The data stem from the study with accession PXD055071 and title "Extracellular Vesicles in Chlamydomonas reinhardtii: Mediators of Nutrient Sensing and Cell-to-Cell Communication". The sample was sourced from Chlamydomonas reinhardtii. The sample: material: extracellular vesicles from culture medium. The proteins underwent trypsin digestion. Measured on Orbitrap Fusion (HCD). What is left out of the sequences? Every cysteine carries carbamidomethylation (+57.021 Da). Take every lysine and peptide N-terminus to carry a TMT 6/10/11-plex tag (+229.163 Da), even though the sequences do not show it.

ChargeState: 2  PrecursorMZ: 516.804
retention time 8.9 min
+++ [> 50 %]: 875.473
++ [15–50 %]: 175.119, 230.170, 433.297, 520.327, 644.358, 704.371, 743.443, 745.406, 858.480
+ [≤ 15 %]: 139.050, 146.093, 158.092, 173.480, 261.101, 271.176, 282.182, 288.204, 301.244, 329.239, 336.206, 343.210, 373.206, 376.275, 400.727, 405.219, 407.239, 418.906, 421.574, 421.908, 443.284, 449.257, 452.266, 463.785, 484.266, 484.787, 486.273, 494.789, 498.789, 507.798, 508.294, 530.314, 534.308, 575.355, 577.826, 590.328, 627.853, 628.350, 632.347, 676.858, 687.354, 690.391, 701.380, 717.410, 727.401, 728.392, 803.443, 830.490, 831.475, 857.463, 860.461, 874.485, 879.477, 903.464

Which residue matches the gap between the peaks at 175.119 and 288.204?
For a gap of 113.085, the match is leucine or isoleucine (L/I), with residue mass 113.084.

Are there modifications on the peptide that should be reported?
Modifications to report: none.

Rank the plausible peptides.
VNSNTLR
Certainty: 99%
Alternative assignments: none close

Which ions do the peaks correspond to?
158.092 [y1-NH3] | 175.119 [y1] | 230.170 [cleaved tag] | 271.176 [y2-NH3] | 288.204 [y2] | 301.244 [a1] | 329.239 [b1] | 443.284 [b2] | 486.273 [y4-NH3] | 507.798 [p-H2O^2] | 508.294 [p-NH3^2] | 530.314 [b3] | 590.328 [y5] | 644.358 [b4] | 704.371 [y6] | 717.410 [a5] | 727.401 [b5-H2O] | 745.406 [b5]

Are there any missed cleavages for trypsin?
No missed cleavages.

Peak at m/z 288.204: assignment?
Peak m/z 288.204 -> y2: the last 2 residues (LR), charge 1+.